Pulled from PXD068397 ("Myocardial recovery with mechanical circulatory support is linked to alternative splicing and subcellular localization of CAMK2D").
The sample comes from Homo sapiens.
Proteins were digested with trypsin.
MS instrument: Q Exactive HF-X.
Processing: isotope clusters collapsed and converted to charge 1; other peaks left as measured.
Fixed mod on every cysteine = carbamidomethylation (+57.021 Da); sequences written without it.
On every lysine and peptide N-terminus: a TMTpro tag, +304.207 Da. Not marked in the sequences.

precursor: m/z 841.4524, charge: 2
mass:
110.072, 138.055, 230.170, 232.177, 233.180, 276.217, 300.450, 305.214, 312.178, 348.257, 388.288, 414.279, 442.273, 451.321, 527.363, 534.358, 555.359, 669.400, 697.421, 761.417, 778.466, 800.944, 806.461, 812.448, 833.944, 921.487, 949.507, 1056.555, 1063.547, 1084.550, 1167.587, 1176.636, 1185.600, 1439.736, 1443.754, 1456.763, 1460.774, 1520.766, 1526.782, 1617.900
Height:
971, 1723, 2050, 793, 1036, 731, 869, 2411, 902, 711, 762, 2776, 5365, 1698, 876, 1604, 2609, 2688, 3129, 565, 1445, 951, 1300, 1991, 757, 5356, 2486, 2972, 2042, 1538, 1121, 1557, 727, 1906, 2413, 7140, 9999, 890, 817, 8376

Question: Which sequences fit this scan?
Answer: HLNHDYM[+15.9949]K - almost certain, 99%

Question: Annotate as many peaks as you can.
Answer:
442.273,b1
921.487,b5
697.421,y3-CH4SO
1056.555,a6
414.279,a1
669.400,b3
555.359,b2
949.507,y5-CH4SO
305.214,whole tag
1063.547,y6-CH4SO
812.448,y4-CH4SO
451.321,y1
534.358,y2-CH4SO
1176.636,y7-CH4SO
1084.550,b6
778.466,a4
806.461,b4
1167.587,b7-CH4SO
110.072,immonium H
527.363,a2
761.417,y3

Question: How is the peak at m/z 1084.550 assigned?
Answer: m/z 1084.550 is identified as b6, representing the first 6 residues (HLNHDY), charge 1+.

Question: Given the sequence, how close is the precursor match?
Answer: The calculated m/z equals 841.4524; accordingly, the error equals 0.0 ppm.

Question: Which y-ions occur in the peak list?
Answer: y1 and y3.